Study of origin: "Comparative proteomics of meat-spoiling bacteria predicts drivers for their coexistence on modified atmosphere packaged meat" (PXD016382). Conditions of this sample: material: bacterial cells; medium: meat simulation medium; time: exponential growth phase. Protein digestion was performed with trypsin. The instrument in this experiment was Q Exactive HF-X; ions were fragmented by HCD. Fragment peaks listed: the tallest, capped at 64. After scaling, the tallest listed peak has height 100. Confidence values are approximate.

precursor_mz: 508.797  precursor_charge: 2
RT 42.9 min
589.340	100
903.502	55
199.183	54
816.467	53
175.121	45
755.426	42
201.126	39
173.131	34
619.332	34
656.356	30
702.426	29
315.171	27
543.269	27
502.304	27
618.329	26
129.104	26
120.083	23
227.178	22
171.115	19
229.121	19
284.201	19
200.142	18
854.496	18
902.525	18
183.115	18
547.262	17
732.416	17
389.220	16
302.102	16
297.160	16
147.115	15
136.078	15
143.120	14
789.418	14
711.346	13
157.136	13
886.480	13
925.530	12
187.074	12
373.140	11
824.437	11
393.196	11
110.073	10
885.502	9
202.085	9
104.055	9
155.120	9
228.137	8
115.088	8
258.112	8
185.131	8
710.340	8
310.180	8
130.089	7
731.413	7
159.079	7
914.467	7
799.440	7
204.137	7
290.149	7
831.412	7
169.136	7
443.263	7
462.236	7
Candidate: LSNLSLVDR [confident]
Monoisotopic mass: 1015.5662 Da; Backbone bonds with an ion: 8 of 8; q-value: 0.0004; Measured neutral mass: 1015.579 Da; Residues whose order the peaks leave open: none
Peak labels: {"y1": 175.121, "y2": 290.149, "y3": 389.220, "y4": 502.304, "y5": 589.340, "y6": 702.426, "y7": 816.467, "y8": 903.502, "b2": 201.126, "b3": 315.171, "y7-17": 799.440, "y8-17": 886.480, "b2-18": 183.115, "b3-18": 297.160, "a2": 173.131, "internal NL-28": 200.142, "internal SN": 202.085, "internal NL": 228.137}